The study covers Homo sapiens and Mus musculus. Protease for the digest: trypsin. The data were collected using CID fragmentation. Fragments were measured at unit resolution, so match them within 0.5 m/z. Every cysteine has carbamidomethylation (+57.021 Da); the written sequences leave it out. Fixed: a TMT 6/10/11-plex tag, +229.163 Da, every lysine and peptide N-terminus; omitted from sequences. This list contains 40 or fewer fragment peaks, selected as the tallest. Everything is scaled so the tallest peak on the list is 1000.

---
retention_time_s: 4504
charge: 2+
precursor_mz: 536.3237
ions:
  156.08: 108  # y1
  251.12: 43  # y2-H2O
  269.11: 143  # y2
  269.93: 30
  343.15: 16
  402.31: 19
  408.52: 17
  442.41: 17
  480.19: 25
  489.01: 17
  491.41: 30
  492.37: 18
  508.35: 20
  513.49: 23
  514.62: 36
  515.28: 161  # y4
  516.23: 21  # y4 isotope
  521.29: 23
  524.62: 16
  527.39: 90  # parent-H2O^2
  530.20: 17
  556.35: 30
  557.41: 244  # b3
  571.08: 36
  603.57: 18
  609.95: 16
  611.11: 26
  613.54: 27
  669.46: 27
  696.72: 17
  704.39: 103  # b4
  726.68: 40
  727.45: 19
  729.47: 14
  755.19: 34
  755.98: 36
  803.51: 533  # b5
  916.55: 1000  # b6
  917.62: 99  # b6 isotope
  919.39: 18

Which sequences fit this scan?
LVDFVIH
Conf.: 0.99